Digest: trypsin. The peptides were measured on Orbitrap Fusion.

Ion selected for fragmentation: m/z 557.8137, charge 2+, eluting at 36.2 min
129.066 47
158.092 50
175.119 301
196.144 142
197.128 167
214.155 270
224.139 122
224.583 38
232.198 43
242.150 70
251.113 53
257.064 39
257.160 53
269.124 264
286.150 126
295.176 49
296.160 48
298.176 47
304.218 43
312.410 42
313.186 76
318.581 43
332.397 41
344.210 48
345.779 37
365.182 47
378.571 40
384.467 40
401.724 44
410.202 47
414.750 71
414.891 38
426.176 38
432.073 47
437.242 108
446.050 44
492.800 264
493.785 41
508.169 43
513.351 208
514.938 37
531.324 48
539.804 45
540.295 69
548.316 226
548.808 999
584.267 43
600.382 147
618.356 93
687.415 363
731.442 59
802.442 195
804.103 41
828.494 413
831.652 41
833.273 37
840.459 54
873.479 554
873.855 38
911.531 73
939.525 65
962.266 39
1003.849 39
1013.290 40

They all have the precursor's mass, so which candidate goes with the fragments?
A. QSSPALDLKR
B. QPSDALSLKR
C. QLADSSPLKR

Candidate C: QLADSSPLKR. How many b and y ions match? 3 for A, 2 for B and 12 for C.

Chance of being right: 99%
Fragment ions:
158.09 y1-17
175.12 y1
214.16 a2
224.14 b2-18
242.15 b2
295.18 b3-18
296.16 b3-17
298.18 internal SPL
313.19 b3
344.21 y6^2+
401.72 y7^2+
410.20 b4-18
437.24 y8^2+
493.79 y9^2+
513.35 y4
548.81 precursor-18^2+
584.27 b6-18
600.38 y5
687.42 y6
802.44 y7
873.48 y8